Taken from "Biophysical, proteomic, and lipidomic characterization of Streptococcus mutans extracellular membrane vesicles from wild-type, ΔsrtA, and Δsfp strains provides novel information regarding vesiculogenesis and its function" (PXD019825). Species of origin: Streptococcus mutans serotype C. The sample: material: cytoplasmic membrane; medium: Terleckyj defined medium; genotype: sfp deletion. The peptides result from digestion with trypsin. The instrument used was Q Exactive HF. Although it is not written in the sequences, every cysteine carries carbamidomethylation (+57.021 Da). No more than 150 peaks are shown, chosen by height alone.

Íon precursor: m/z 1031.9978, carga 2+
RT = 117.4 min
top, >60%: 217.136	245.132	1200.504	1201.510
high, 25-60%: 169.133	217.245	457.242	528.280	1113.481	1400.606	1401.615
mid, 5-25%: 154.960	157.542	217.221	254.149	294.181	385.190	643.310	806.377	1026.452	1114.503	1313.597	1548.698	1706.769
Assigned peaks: 294.181 y2 +FK; 457.242 y3 +Y; 528.280 y4 +A; 643.310 y5 +D; 806.377 y6 +Y; 1026.452 y8 +GY; 1113.481 y9 +S; 1200.504 y10 +S; 1313.597 y11 +L; 245.132 b2 +IM; 217.136 a2; 1201.510 y10 isotope
Assignment: IMLGTFSLSSGYYDAYFK - 0.99
PTMs: none
Calculated monoisotopic mass: 2061.9758 Da
Matched intensity: 64%
Bonds covered: 10 of 17
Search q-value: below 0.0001
From protein: Glutamyl-tRNA(Gln) amidotransferase subunit A (gatA, Q8DSG5)
Location: 357-374
Observed mass: 2061.981 Da